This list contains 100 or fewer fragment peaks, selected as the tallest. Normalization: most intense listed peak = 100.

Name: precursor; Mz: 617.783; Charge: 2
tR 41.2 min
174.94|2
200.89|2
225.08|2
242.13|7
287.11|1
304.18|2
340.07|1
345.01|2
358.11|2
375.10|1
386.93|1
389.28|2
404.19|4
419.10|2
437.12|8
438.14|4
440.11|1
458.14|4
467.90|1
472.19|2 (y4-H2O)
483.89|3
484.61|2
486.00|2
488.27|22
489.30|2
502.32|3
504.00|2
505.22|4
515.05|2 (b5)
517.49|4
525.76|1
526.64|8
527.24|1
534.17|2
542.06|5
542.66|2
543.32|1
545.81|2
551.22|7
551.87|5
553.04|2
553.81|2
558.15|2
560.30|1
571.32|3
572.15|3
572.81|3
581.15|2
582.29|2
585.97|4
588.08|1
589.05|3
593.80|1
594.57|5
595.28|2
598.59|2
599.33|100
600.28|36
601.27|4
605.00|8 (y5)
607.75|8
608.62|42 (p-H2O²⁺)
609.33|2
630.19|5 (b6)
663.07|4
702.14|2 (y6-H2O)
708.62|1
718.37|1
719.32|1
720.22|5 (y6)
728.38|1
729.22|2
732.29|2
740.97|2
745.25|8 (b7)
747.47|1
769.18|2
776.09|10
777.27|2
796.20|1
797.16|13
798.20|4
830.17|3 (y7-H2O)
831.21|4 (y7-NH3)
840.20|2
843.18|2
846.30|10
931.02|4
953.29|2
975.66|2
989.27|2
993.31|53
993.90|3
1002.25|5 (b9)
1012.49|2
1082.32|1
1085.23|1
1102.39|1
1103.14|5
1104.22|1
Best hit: ADSLQDDWATL, likely
Precursor neutral mass: 1233.551 Da

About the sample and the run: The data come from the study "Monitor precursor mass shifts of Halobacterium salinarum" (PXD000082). Organisms in this study: Halobacterium salinarum and Homo sapiens. Digestion of the proteins employed trypsin. The mass spectrometer used was LTQ Orbitrap, with CID as the fragmentation method. Fragment masses are of low resolution, good to about 0.5 m/z.